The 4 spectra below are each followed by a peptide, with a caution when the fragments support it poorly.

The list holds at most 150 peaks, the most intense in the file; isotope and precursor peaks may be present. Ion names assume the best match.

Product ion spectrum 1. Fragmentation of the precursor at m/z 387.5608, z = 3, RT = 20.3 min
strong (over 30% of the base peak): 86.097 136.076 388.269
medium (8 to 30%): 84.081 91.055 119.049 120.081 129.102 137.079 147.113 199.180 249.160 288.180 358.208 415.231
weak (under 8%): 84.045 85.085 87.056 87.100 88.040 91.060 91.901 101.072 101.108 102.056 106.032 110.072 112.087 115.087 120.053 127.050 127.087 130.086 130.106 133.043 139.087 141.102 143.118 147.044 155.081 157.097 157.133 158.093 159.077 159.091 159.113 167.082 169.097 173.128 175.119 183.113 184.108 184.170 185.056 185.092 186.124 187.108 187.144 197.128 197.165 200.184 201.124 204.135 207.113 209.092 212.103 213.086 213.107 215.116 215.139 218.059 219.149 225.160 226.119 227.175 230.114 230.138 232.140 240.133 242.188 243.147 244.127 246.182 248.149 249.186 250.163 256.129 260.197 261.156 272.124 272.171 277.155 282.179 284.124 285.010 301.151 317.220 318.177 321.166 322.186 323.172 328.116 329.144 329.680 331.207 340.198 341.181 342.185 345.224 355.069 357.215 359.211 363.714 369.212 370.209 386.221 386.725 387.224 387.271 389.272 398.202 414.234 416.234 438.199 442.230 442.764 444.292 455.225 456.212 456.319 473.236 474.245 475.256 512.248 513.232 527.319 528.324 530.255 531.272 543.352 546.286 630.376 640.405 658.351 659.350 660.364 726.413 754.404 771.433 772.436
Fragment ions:
147.11,y1 +K
261.16,y2 +N
358.21,y3 +P
473.24,y4 +D
658.35,y5 +K[Carbamidomethyl]
329.68,y5²⁺
771.43,y6 +L
442.76,y7²⁺ +I
277.16,b2 +YL
129.10,y1-H2O
130.09,y1-NH3
243.15,y2-H2O
244.13,y2-NH3
340.20,y3-H2O
341.18,y3-NH3
455.23,y4-H2O
456.21,y4-NH3
321.17,y5-NH3²⁺
754.40,y6-NH3
249.16,a2
184.11,int(PN-CO)
185.09,int(DP-CO)
199.18,int(LI-CO)
212.10,int(PN)
213.09,int(DP)
227.18,int(LI)
301.15,int(K[Carbamidomethyl]D)
398.20,int(K[Carbamidomethyl]DP)
414.23,int(LK[Carbamidomethyl]D)
512.25,int(K[Carbamidomethyl]DPN)
527.32,int(ILK[Carbamidomethyl]D)
84.08,immonium K-NH3
86.10,immonium L/I
87.06,immonium N
88.04,immonium D
101.11,immonium K
136.08,immonium Y
85.09,immonium K-NH3 iso1
87.10,immonium L/I iso1
130.11,y1-H2O iso1
137.08,immonium Y iso1
200.18,int(LI-CO) iso1
213.11,int(PN) iso1
250.16,a2 iso1
342.19,y3-NH3 iso1
359.21,y3 iso1
528.32,int(ILK[Carbamidomethyl]D) iso1
659.35,y5 iso1
772.44,y6 iso1
Call: YLILK[Carbamidomethyl]DPNK - 50%; else YLILKD[Carbamidomethyl]PNK - 25%
Same sequence; the site is what is uncertain.
Observed mass: 1159.661 Da

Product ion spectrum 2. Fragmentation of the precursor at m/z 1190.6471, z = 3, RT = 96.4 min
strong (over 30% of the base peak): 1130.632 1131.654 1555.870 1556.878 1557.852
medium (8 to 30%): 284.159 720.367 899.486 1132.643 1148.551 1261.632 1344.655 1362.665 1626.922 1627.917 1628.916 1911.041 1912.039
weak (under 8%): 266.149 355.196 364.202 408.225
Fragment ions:
1130.63,y9
1555.87,y13
1626.92,y14 +A
720.37,b6
1148.55,b10
1261.63,b11 +L
1556.88,y13 iso1
1627.92,y14 iso1
1628.92,y14 iso2
Call: FTNPLFEANNLVIWPSVAPQSLPLWEGIFLR with an M+1 precursor - 60%
Observed mass: 3568.919 Da (M+1 peak)

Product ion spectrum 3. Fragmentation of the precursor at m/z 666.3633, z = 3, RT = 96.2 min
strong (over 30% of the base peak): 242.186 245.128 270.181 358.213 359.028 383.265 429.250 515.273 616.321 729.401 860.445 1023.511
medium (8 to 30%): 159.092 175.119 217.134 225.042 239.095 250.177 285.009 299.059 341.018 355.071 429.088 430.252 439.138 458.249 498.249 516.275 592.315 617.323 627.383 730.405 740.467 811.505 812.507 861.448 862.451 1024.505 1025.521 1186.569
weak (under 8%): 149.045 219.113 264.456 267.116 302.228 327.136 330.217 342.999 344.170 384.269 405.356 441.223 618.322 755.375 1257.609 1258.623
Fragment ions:
175.12,y1 +R
458.25,y3 +PW
515.27,y4 +G
616.32,y5 +T
729.40,y6 +I
860.45,y7 +M
1023.51,y8 +Y
1186.57,y9 +Y
1257.61,y10 +A
270.18,b2 +[Carbamidomethyl]-VL
383.27,b3 +L
627.38,b5 +PF
740.47,b6 +I
811.51,b7 +A
344.17,y2-NH3
441.22,y3-NH3
498.25,y4-NH3
242.19,a2
217.13,int(PF-CO)
245.13,int(PF)
327.14,int(YY)
358.21,int(LPF)
429.25,int(PFIA)
592.32,int(PFIAY)
755.38,int(PFIAYY)
159.09,immonium W
384.27,b3 iso1
430.25,int(PFIA) iso1
516.28,y4 iso1
617.32,y5 iso1
618.32,y5 iso2
730.41,y6 iso1
812.51,b7 iso1
861.45,y7 iso1
862.45,y7 iso2
1024.51,y8 iso1
1258.62,y10 iso1
Call: [Carbamidomethyl]-VLLPFIAYYMITGPWR - 70%
Observed mass: 1996.068 Da

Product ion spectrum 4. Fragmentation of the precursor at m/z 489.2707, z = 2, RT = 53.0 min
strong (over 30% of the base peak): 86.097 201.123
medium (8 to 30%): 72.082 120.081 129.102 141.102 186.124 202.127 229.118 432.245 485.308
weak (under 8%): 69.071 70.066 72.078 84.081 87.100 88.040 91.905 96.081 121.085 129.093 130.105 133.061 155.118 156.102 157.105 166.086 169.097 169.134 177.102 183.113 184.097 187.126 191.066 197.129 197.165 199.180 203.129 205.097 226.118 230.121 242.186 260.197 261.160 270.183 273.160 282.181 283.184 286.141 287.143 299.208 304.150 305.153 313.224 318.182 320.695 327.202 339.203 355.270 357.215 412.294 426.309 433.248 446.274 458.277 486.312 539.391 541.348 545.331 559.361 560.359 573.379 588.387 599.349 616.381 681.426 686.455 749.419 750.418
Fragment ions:
191.07,y1 +D[Carbamidomethyl]
304.15,y2 +L
432.25,y3 +K
545.33,y4 +I
749.42,y6 +GF
229.12,b2 +DI
286.14,b3 +G
88.04,a1
201.12,a2
177.10,int(GF-CO)
205.10,int(GF)
242.19,int(IK)
261.16,int(FI)
318.18,int(IGF)
355.27,int(IKL)
446.27,int(GFIK)
84.08,immonium K-NH3
86.10,immonium L/I
120.08,immonium F
87.10,immonium L/I iso1
121.09,immonium F iso1
202.13,a2 iso1
203.13,a2 iso2
230.12,b2 iso1
287.14,b3 iso1
305.15,y2 iso1
433.25,y3 iso1
750.42,y6 iso1
Call: DIGFIKLD[Carbamidomethyl] - 90%
Calculated mass: 976.5229 Da; Bonds covered: 6 of 7; Observed mass: 976.527 Da; Residues the ladder does not order: D1-I2

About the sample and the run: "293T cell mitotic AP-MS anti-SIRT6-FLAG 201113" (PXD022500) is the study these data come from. The origin of the sample is Homo sapiens. Paclitaxel-arrested 293T cells lysed, anti-FLAG immunoprecipitation, SDS-PAGE, in-gel tryptic digestion; nano-LC C18 120 min gradient, Q Exactive HF-X DDA, ion trap CID MS/MS; Sequest HT/Proteome Discoverer and SAINT scoring. The sample was digested using trypsin. Fragmentation by HCD.